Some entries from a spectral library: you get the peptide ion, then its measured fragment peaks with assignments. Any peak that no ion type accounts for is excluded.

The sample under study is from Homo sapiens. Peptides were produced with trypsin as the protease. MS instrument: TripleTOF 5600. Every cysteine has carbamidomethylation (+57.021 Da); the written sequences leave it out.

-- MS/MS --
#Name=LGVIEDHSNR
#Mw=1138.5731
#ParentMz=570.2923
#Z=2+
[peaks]
86.096,185[Imm-L/I] 110.074,244[Imm-H] 171.115,139[b2] 270.185,139[b3] 289.164,93[y2]
376.190,232[y3] 435.716,232[y7++] 483.240,93[b9++] 495.225,152[internal IEDH] 513.248,742[y4]
628.277,375[y5] 739.312,257[y6-H2O] 757.331,848[y6] 852.410,152[y7-H2O] 870.414,1000[y7]
1026.517,139[y9]
Probability: 99%

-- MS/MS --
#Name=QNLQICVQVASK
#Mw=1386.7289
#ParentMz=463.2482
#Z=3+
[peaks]
84.045,194[Imm-Q-NH3] 86.094,484[Imm-L/I] 226.083,127[b2-NH3] 228.134,127[internal NL] 234.142,359[y2]
242.152,136[internal LQ] 305.177,516[y3] 339.164,223[b3-NH3] 356.189,300[b3] 396.212,259[y7++]
404.254,414[y4] 457.247,191[parent-H2O+++] 457.569,127[parent-NH3+++] 466.245,686[b4-H2O] 484.253,1000[b4]
501.252,192[internal QICV] 514.300,223[y5-H2O] 515.288,478[y5-NH3] 532.317,580[y5] 579.318,327[b5-H2O]
597.332,395[b5] 614.353,176[y6-NH3] 630.350,168[y11++] 631.380,841[y6] 757.359,272[b6]
Probability: 95%

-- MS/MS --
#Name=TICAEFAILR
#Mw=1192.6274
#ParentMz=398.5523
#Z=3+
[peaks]
86.098,112[Imm-L/I] 102.056,46[Imm-E] 120.083,342[Imm-F] 133.045,43[Imm-C(cam)] 175.120,106[y1]
187.147,117[a2] 215.141,75[b2] 219.114,58[internal FA] 232.077,107[internal CA] 271.180,98[y2-NH3]
288.206,519[y2] 310.203,87[y5++] 361.121,241[internal CAE] 375.169,117[b3] 401.292,1000[y3]
428.190,59[b4-H2O] 446.205,140[b4] 472.333,616[y4] 490.265,65[y8++] 557.242,143[b5-H2O]
575.258,383[b5] 619.393,309[y5] 694.331,40[a6] 704.318,170[b6-H2O] 722.312,194[b6]
730.418,59[y6-H2O] 748.437,83[y6] 775.331,58[b7-H2O] 793.349,58[b7] 819.489,72[y7]
Probability: 99%